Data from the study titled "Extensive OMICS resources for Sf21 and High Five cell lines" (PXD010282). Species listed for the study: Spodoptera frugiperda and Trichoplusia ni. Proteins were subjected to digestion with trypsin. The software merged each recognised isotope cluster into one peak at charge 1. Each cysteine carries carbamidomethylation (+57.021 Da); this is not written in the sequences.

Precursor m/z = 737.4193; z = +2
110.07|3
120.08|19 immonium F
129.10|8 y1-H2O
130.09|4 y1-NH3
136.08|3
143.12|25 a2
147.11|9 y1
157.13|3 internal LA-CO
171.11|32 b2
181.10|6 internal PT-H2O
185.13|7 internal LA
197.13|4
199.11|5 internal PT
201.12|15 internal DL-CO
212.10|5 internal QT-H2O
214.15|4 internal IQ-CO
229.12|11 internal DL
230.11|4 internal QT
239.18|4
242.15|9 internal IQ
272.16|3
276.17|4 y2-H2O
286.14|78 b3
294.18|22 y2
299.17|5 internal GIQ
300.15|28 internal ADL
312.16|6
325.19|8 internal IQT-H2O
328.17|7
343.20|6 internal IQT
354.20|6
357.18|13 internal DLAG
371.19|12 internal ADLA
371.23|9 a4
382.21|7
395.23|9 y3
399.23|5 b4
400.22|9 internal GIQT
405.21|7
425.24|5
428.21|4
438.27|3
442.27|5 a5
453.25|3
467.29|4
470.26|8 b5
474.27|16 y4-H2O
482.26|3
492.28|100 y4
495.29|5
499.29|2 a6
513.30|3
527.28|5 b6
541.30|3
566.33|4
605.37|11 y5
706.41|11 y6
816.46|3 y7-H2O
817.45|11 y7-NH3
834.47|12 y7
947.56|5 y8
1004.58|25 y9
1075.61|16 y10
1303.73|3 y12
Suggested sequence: VADLAGIQTLPTFK (confidence 99%)
Calculated monoisotopic mass: 1472.8239 Da | Precursor mass error: +0.1 ppm | Intensity explained: 87% | Bond coverage: 12 of 13 | Measured neutral mass: 1472.824 Da | Order not fixed by the main ion series: V1-A2